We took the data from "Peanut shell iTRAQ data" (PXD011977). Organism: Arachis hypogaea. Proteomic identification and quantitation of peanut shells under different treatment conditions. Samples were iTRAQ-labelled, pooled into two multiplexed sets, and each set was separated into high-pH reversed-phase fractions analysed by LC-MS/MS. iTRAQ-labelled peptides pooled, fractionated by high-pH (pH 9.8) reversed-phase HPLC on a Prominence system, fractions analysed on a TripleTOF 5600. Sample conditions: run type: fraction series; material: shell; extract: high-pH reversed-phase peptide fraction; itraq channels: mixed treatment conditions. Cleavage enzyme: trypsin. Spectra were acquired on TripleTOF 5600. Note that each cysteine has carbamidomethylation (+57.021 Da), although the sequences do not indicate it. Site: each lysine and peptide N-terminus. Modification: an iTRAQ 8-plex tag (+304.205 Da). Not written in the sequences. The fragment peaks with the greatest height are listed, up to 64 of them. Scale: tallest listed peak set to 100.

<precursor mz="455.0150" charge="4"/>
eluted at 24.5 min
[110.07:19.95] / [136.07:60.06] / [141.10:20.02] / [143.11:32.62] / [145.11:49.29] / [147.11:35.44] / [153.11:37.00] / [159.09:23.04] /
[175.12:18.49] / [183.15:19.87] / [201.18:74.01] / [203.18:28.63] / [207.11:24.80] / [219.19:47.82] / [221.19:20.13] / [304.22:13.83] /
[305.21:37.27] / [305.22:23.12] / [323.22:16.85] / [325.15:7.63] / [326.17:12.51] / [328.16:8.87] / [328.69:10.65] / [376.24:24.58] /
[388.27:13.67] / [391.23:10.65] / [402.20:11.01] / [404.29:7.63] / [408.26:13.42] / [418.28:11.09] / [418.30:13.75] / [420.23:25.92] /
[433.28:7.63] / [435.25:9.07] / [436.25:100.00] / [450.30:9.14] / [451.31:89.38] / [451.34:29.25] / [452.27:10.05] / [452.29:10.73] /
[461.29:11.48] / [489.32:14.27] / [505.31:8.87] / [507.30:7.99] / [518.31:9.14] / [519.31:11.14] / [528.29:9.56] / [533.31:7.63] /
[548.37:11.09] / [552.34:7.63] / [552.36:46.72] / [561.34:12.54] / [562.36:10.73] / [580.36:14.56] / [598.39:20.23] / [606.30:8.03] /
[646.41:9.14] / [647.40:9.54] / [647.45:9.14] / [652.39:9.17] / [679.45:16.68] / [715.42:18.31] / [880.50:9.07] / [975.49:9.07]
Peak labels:
* 451.31 = y1 +K
* 552.36 = y2 +T
* 436.25 = b1 +M
* 533.31 = b2 +P
* 880.50 = b5 +LSF
* 715.42 = b4-H2O
* 408.26 = a1
* 505.31 = a2
Potential peptides: {"MPLSFTGQVTK": "confident, 98%"}
Modified residues: only the fixed ones; Chemical formula: C68[13C]14H137N19[15N]2O22S; Calculated mass: 1816.0378 Da; Share of listed intensity explained: 22%; Observed mass: 1816.031 Da; Order taken from the database: L3-F5, T6-V9